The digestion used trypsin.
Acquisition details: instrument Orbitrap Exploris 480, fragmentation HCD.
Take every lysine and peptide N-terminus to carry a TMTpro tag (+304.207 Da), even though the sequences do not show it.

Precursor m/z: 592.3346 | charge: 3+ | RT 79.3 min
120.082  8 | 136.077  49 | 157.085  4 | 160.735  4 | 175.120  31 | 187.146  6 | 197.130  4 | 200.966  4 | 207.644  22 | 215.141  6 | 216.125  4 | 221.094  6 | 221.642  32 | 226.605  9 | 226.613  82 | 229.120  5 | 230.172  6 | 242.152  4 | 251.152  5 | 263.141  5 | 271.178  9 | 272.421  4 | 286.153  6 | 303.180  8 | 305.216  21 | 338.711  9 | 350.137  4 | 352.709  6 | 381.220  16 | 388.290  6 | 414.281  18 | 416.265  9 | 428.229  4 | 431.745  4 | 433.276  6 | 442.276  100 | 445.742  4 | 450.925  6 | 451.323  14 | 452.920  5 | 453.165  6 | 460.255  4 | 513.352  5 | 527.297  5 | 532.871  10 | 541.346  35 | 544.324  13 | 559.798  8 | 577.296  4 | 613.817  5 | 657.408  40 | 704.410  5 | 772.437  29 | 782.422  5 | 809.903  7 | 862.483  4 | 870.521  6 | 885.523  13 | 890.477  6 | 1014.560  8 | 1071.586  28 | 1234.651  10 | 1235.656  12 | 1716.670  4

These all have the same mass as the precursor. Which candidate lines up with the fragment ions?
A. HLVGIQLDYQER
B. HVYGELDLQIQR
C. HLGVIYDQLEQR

(B)
Matched b and y ion counts: 3 for A, 20 for B and 4 for C.

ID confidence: very strong, 99%
Fragment assignments: 442.28 (b1) | 136.08 (immonium Y) | 657.41 (y5) | 541.35 (b2) | 221.64 (b1²⁺) | 175.12 (y1) | 772.44 (y6) | 1071.59 (y9) | 305.22 (tag ion) | 414.28 (a1) | 381.22 (b4²⁺) | 885.52 (y7) | 544.32 (y4) | 1235.66 (y10 iso1) | 1234.65 (y10) | 271.18 (b2²⁺) | 416.27 (y3) | 1014.56 (y8) | 559.80 (b7²⁺) | 303.18 (y2) | 286.15 (y2-NH3) | 352.71 (b3²⁺) | 221.09 (YG internal) | 890.48 (b5) | 513.35 (a2) | 229.12 (LD internal) | 704.41 (b3) | 263.14 (VY internal) | 527.30 (y4-NH3) | 445.74 (b5²⁺) | 862.48 (a5) | 350.14 (YGE internal) | 242.15 (LQ internal)